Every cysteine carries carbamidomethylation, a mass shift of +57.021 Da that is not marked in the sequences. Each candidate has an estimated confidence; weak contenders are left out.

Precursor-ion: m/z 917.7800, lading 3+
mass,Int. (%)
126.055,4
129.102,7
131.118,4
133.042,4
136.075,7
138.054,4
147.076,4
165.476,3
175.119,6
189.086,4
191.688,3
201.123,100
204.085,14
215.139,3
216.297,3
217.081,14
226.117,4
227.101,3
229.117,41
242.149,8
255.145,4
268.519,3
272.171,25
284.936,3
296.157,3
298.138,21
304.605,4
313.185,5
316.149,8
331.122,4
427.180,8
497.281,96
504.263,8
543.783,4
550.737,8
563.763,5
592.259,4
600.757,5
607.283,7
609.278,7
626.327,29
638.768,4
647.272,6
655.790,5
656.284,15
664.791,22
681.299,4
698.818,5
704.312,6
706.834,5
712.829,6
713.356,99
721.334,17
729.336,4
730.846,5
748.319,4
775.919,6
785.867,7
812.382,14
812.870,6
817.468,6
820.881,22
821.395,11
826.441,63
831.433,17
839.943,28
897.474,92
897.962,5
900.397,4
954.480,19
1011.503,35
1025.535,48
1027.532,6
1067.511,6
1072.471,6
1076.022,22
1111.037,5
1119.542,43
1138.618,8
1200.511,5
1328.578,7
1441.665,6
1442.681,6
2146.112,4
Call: [Acetyl]-SRDLSENNDQRQQLQALSEPQPR, probability 90%
PTMs: acetylation on the N-terminus
Chemical formula: C111H183N39O43
Monoisotopic mass: 2750.3332 Da
Bonds covered: 15 of 22
Taxon: Homo sapiens
Labelled peaks: 175.119: y(1); 189.086: int(SE-CO); 201.123: int(LS); 217.081: int(SE); 226.117: int(PQ); 227.101: int(EP); 229.117: int(DL); 242.149: int(QL); 255.145: y(2)-NH3; 272.171: y(2); 298.138: int(DLS-H2O); 313.185: int(LQA); 316.149: int(DLS); 331.122: int(SEN); 497.281: y(4); 504.263: y(9)-H2O 2+; 626.327: y(5); 713.356: y(6); 775.919: y(13) 2+; 826.441: y(7); 831.433: y(14)-NH3 2+; 839.943: y(14) 2+; 897.474: y(8); 954.480: y(16) 2+; 1011.503: y(17) 2+; 1025.535: y(9); 1067.511: y(18)-NH3 2+; 1076.022: y(18) 2+; 1111.037: y(19)-NH3 2+; 1119.542: y(19) 2+; 1138.618: y(10)

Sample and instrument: The sample material stems from Homo sapiens. The sample: material: urine; clinical group: healthy; extract: protein fraction (ultrafiltration retentate, digested); fraction: fraction 6; method: LC-MS/MS, Q Exactive. Spectra were acquired by HCD fragmentation.